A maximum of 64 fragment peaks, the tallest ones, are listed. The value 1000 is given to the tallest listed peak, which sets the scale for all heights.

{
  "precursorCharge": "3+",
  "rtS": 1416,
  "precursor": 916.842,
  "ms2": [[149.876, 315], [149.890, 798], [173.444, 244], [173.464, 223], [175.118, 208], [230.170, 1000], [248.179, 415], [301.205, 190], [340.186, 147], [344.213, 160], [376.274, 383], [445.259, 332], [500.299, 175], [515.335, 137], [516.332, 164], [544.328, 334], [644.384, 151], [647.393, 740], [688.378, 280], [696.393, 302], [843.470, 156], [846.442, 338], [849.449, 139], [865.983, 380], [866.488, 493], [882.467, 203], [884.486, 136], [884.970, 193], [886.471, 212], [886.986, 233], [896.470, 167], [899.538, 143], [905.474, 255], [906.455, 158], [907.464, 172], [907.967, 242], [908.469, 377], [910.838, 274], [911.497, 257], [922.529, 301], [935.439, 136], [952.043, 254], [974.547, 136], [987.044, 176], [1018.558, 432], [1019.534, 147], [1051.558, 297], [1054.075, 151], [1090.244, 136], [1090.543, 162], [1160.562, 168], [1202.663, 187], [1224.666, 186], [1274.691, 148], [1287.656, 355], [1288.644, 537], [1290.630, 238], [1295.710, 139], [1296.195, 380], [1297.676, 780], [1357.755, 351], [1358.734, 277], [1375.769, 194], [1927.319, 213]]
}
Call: [+229.1629]-ALTESDSTK[+229.1629]PLEIEEPSSK[+229.1629]
Match confidence: 99%
Modifications: a TMT 6/10/11-plex tag on the N-terminus, a TMT 6/10/11-plex tag on K9 and a TMT 6/10/11-plex tag on K19; Theoretical neutral mass: 2747.5049 Da; Intensity explained: 39%; Bond coverage: 10 of 18; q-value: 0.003
Annotated peaks: 230.17 -> cleaved tag; 301.21 -> b1; 340.19 -> internal PLE; 376.27 -> y1; 515.34 -> b3; 644.38 -> b4; 647.39 -> y4; 696.39 -> b9++; 846.44 -> b6; 865.98 -> b12++; 866.49 -> b12++ iso1; 899.54 -> y12-H2O++; 905.47 -> y6; 910.84 -> p-H2O+++; 922.53 -> b13++; 952.04 -> y13++; 987.04 -> b14++; 1018.56 -> y7; 1051.56 -> b15++; 1224.67 -> y18++; 1357.76 -> y10

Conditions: Species sampled: Arabidopsis thaliana. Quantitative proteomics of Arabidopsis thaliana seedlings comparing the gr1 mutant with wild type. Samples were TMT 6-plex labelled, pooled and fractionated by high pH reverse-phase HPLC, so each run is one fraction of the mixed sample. Sample details: material: seedling. For digestion, trypsin was used. The spectra come from Q Exactive, and fragmentation was by HCD.